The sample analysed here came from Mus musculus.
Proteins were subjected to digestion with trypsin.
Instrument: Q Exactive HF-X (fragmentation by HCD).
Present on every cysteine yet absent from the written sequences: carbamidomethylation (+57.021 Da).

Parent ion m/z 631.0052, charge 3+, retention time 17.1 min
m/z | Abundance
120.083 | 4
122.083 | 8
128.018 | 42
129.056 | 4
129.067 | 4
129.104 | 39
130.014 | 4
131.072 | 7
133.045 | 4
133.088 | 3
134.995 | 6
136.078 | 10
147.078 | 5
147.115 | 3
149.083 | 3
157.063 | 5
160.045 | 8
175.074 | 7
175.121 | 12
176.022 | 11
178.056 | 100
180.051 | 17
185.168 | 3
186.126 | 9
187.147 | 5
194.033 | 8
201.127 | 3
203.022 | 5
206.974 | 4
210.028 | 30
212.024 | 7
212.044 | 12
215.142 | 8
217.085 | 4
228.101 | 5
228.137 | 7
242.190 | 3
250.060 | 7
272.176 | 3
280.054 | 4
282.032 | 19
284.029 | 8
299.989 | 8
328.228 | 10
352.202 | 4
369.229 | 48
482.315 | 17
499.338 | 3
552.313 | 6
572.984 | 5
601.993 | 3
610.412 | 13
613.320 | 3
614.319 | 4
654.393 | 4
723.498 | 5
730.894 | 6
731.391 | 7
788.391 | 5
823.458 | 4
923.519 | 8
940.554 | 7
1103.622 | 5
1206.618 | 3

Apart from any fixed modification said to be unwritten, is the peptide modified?
No reportable modification.

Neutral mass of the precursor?
1889.994 Da, which is the difference m/z − 1.00728 multiplied by 3.

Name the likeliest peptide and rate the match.
SSAGKDLEYGCLKIPPR
Confidence: fairly confident, 90%
Also possible: none in contention

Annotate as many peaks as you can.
{"imm(C(cam))": 133.045, "imm(Y)": 136.078, "a2": 147.078, "b2-H2O": 157.063, "b2": 175.074, "y1": 175.121, "b3-H2O": 228.101, "y2": 272.176, "y3-NH3": 352.202, "y3": 369.229, "y4": 482.315, "y9++": 552.313, "y15+++": 572.984, "y16+++": 601.993, "y5": 610.412, "y6": 723.498, "y12++": 730.894, "y12++ M+1": 731.391, "b8": 788.391, "y14++": 823.458, "y8-NH3": 923.519, "y8": 940.554, "y9": 1103.622}